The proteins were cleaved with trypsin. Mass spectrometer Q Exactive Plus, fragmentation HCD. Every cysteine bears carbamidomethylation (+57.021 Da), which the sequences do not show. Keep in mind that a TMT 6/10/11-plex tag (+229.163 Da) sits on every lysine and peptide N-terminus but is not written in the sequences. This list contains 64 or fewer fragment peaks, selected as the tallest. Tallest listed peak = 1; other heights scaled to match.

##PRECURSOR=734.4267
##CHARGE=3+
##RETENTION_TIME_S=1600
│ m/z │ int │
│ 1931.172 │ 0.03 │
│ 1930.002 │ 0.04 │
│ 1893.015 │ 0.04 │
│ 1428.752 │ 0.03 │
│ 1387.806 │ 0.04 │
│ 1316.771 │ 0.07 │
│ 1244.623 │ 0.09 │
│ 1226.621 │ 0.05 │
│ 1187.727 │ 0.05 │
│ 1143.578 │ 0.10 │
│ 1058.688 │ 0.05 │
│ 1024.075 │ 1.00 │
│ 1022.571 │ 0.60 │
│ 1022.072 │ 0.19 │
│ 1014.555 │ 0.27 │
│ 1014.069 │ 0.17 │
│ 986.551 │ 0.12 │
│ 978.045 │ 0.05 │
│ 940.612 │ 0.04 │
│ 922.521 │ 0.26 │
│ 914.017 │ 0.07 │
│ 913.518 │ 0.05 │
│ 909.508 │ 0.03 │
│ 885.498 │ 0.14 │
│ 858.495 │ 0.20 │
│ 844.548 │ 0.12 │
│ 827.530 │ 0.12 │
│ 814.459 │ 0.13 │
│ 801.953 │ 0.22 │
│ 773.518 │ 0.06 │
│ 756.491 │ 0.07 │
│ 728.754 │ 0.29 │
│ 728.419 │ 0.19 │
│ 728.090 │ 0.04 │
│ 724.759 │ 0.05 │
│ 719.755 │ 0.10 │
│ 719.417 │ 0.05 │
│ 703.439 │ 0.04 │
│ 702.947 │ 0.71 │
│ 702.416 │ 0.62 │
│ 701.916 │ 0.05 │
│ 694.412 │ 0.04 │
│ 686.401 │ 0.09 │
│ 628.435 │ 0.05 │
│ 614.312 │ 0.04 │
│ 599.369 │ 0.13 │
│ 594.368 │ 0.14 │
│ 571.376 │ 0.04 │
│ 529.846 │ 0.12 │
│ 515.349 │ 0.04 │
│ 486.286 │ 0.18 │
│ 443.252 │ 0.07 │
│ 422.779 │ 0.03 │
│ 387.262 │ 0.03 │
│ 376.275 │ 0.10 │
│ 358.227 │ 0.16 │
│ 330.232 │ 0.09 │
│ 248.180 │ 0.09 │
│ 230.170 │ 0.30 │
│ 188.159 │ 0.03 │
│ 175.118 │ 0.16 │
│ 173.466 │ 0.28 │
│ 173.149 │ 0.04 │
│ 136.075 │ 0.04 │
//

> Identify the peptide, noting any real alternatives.
QQLSQAEETIAQLKR, probability 0.99

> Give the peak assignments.
y1 = 175.118, intact tag = 230.170, a1 = 330.232, b1 = 358.227, y4^2 = 387.262, y5^2 = 422.779, b2 = 486.286, y2-NH3 = 515.349, y7^2 = 529.846, a3 = 571.376, y8^2 = 594.368, b3 = 599.369, y3-NH3 = 628.435, b4 = 686.401, y10^2 = 694.412, p-H2O^3 = 728.419, p-NH3^3 = 728.754, y4-NH3 = 756.491, y4 = 773.518, y12^2 = 801.953, b5 = 814.459, y5-NH3 = 827.530, y5 = 844.548, y13^2 = 858.495, b6 = 885.498, y14-H2O^2 = 913.518, y14-NH3^2 = 914.017, y14^2 = 922.521, y6-NH3 = 940.612, b14^2 = 1014.069, y7 = 1058.688, b8 = 1143.578, y8 = 1187.727, b9-H2O = 1226.621, b9 = 1244.623, y9 = 1316.771, y10 = 1387.806, b11 = 1428.752

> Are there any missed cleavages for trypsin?
1; cleavage was missed after K14.

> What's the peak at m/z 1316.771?
m/z: 1316.771 | Ion: y9 | Description: the last 9 residues (EETIAQLKR), charge 1+

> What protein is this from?
Putative VAMP-associated protein (CTHT_0063680, G0SEG6, Chaetomium thermophilum), residues 209 to 223.

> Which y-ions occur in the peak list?
y1, y4, y5, y7, y8, y9, y10, y12, y13 and y14.